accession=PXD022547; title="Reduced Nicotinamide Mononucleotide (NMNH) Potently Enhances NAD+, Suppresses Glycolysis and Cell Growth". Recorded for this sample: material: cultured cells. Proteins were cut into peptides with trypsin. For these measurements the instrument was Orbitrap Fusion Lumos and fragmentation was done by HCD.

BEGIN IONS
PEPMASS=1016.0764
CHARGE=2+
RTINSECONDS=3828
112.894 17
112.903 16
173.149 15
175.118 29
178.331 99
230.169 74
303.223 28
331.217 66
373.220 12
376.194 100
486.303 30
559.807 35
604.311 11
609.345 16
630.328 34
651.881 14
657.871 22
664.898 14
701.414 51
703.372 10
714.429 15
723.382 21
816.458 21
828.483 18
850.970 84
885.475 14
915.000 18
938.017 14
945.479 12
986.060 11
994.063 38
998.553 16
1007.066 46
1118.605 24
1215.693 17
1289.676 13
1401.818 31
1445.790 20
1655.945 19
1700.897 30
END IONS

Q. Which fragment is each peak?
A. 175.118 [y1], 230.169 [tag ion], 303.223 [a1], 331.217 [b1], 376.194 [y3], 604.311 [y5], 630.328 [b4], 651.881 [y9²⁺], 664.898 [b8²⁺], 701.414 [y10²⁺], 703.372 [y6], 714.429 [b9²⁺], 816.458 [y7], 828.483 [b11²⁺], 850.970 [y13²⁺], 1007.066 [parent-H2O²⁺], 1215.693 [b7], 1401.818 [y10], 1655.945 [b11]

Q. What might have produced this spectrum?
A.
  [TMT6plex]-TPSDVK[TMT6plex]ELVLDNSR (confidence 99%)